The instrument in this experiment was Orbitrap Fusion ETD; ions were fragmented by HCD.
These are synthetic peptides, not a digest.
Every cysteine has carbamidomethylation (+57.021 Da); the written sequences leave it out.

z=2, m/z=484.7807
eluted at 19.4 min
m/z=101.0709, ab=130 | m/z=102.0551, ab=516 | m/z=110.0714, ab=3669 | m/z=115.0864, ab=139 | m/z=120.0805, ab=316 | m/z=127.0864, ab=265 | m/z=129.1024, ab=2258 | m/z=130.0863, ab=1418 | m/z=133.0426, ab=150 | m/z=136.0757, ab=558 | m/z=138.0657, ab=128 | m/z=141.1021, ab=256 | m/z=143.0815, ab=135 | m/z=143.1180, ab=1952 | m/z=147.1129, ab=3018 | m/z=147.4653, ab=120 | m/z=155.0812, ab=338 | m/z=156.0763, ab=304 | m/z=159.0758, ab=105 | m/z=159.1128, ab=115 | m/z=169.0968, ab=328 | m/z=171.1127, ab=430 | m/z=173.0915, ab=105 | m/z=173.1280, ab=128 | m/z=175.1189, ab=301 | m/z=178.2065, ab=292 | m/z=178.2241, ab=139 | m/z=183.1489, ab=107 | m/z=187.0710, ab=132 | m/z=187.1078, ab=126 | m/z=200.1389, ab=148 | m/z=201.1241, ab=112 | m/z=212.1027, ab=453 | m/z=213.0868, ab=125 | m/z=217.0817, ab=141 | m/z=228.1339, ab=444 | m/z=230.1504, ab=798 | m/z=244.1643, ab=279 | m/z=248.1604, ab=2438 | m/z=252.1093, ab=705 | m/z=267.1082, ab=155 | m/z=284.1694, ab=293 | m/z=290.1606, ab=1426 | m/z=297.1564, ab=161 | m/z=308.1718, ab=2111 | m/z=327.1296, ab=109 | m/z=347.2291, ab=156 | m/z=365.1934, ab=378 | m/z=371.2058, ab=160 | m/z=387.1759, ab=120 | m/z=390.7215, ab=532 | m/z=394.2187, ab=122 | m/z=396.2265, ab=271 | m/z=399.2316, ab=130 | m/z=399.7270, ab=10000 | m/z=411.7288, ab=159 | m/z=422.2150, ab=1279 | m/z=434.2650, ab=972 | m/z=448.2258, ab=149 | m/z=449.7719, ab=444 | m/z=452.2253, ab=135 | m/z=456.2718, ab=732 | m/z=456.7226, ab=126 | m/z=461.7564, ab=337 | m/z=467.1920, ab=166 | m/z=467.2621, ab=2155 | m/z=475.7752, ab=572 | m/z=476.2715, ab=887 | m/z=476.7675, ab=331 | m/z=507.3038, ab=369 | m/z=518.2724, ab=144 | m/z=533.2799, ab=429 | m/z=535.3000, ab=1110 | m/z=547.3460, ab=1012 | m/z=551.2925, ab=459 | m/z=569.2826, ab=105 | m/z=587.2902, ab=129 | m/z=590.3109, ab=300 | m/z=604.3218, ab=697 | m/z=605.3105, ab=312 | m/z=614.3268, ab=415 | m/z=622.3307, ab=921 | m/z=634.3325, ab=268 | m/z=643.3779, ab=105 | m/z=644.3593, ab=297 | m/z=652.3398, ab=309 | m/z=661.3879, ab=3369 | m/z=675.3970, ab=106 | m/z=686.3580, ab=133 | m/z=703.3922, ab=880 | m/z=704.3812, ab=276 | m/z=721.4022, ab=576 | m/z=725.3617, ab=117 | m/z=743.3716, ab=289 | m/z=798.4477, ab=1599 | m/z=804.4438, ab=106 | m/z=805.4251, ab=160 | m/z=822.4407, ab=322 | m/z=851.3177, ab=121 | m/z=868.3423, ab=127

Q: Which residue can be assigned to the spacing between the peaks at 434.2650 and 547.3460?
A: Delta = 113.0810; match: leucine or isoleucine (L/I) (residue mass 113.0841).

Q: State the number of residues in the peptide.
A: It contains 9 residues.

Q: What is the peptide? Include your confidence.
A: {"GLHNISVTK": "99%"}

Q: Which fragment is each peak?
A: 147.1129 -> y1 +K, 248.1604 -> y2 +T, 347.2291 -> y3 +V, 434.2650 -> y4 +S, 547.3460 -> y5 +I, 661.3879 -> y6 +N, 798.4477 -> y7 +H, 399.7270 -> y7(2+), 456.2718 -> y8(2+) +L, 171.1127 -> b2 +GL, 308.1718 -> b3 +H, 422.2150 -> b4 +N, 535.3000 -> b5 +I, 622.3307 -> b6 +S, 721.4022 -> b7 +V, 822.4407 -> b8 +T, 411.7288 -> b8(2+), 129.1024 -> y1-H2O, 130.0863 -> y1-NH3, 230.1504 -> y2-H2O, 643.3779 -> y6-H2O, 644.3593 -> y6-NH3, 390.7215 -> y7-H2O(2+), 290.1606 -> b3-H2O, 518.2724 -> b5-NH3, 604.3218 -> b6-H2O, 605.3105 -> b6-NH3, 703.3922 -> b7-H2O, 804.4438 -> b8-H2O, 805.4251 -> b8-NH3, 143.1180 -> a2, 394.2187 -> a4, 507.3038 -> a5, 475.7752 -> parent-H2O(2+), 476.2715 -> parent-NH3(2+), 159.1128 -> int. SV-CO, 169.0968 -> int. SV-H2O, 173.1280 -> int. IS-CO, 187.1078 -> int. SV, 200.1389 -> int. NI-CO, 201.1241 -> int. IS, 228.1339 -> int. NI, 252.1093 -> int. HN, 365.1934 -> int. LHN, 452.2253 -> int. HNIS, 110.0714 -> Imm-H, 476.7675 -> parent-NH3(2+)+i

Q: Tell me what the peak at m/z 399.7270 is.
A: What appears at m/z 399.7270 is y7(2+), namely the last 7 residues (HNISVTK), charge 2+.